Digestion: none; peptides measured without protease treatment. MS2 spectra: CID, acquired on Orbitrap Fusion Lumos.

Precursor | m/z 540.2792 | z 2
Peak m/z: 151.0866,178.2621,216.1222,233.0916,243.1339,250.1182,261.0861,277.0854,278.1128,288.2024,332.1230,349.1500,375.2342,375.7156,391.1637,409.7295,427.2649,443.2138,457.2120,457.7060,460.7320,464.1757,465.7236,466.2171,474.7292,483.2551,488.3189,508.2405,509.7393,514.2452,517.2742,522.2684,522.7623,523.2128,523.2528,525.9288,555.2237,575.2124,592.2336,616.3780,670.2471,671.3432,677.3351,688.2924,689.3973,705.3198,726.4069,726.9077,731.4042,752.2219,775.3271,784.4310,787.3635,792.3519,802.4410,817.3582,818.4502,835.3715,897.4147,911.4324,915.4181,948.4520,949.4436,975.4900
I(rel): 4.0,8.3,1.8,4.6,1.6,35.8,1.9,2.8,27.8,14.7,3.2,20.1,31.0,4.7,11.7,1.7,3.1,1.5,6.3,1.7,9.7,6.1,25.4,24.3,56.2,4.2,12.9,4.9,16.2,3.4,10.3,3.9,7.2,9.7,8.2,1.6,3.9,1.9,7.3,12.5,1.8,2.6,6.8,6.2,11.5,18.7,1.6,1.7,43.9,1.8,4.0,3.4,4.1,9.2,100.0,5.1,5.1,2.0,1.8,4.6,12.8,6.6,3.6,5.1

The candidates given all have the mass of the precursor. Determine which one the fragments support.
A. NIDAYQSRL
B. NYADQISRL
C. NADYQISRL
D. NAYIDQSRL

Answer: B

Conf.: 99%
Annotation:
250.1182,a2
261.0861,b2-NH3
278.1128,b2
288.2024,y2
332.1230,b3-NH3
349.1500,b3
375.2342,y3
464.1757,b4
465.7236,b8-H2O++
466.2171,b8-NH3++
474.7292,b8++
483.2551,y8++
488.3189,y4
575.2124,b5-NH3
592.2336,b5
616.3780,y5
688.2924,b6-NH3
705.3198,b6
731.4042,y6
775.3271,b7-NH3
784.4310,y7-H2O
792.3519,b7
802.4410,y7
948.4520,b8